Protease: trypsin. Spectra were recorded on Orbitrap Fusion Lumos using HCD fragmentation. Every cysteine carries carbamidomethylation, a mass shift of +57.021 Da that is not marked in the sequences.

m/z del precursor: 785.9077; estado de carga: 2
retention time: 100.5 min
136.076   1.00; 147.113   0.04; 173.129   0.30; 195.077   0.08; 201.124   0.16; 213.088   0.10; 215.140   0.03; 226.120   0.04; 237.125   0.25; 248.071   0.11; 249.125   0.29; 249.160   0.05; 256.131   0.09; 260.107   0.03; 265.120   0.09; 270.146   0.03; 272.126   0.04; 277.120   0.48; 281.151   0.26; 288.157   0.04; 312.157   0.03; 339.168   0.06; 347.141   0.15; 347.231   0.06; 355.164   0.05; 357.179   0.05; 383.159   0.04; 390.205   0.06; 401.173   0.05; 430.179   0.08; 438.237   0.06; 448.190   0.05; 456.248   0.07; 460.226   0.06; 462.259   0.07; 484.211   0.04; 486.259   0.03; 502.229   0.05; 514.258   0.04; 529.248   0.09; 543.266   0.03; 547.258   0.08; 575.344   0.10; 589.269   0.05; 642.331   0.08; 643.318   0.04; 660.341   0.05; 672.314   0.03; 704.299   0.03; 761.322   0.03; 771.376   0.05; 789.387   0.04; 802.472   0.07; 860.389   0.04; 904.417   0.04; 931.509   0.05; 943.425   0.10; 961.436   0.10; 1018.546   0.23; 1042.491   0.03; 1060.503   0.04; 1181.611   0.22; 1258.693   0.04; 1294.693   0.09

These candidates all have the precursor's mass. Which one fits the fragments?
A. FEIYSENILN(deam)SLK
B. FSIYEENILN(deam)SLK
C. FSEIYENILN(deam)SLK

A, i.e. FEIYSENILN(deam)SLK.

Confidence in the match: 99%
Matched peaks: immonium Y 136.08, y1 147.11, internal-SL-CO 173.13, internal-SL 201.12, a2 249.13, b2 277.12, internal-ENI-H2O 339.17, y3 347.23, internal-ENI 357.18, b3 390.21, internal-NILN(deam) 456.25, y4 462.26, y5 575.34, y7 802.47, y8 931.51, y9 1018.55, y10 1181.61, y11 1294.69